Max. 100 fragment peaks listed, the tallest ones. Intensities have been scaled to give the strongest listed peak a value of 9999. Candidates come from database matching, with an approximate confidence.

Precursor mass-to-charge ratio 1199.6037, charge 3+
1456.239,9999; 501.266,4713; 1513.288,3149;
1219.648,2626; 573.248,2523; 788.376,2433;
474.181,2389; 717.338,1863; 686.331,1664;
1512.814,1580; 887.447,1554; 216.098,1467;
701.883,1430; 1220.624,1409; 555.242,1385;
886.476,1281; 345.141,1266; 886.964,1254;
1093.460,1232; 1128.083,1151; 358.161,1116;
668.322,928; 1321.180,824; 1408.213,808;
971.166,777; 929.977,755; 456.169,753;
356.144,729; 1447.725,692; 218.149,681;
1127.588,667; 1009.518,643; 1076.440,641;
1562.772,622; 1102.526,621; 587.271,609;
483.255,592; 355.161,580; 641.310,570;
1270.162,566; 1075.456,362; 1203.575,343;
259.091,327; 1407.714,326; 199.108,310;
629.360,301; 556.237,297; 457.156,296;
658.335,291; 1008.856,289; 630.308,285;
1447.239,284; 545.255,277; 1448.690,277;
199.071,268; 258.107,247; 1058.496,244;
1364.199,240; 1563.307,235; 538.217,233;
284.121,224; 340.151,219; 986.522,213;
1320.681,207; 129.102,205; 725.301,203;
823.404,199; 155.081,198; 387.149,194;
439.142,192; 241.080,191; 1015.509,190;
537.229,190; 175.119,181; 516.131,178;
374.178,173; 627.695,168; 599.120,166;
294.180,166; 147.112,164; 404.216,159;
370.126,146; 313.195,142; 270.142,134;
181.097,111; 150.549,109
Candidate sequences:
1. SQEEVLPSSTTPSPGGALSPSGQPSSSATEVVLRTR | good, 90%
Elemental formula: C150H250N44O58; Theoretical neutral mass: 3595.7966 Da; Error: -2.0 ppm; Explained intensity: 55%; Backbone bonds with an ion: 16 of 35; From protein: Bridging integrator 2 (BIN2, Q9UBW5); Protein positions: 357-392; Species: Homo sapiens
Peak assignments: 155.08 internal PG, 175.12 y1, 181.10 internal TP-H2O, 199.07 b2-NH3, 199.11 internal TP, 216.10 b2, 241.08 internal EE-H2O, 258.11 internal QE, 259.09 internal EE, 340.15 internal EEV-H2O, 345.14 b3, 358.16 internal EEV, 387.15 internal QEE, 456.17 b4-H2O, 457.16 b4-NH3, 474.18 b4, 483.26 internal PGGALS, 545.26 a5, 555.24 b5-H2O, 573.25 b5, 658.34 a6, 668.32 b6-H2O, 686.33 b6, 701.88 y13++, 886.48 y17++, 929.98 y18++, 986.52 y19++, 1058.50 b10, 1127.59 y23++, 1128.08 y23++ isotope, 1219.65 y25++, 1270.16 y26++, 1320.68 y27++, 1364.20 y28++, 1407.71 y29++, 1408.21 y29++ isotope, 1447.24 y30-H2O++, 1447.73 y30-NH3++, 1456.24 y30++

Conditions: The origin of the sample is Homo sapiens. Digestion: trypsin. Acquired with HCD fragmentation.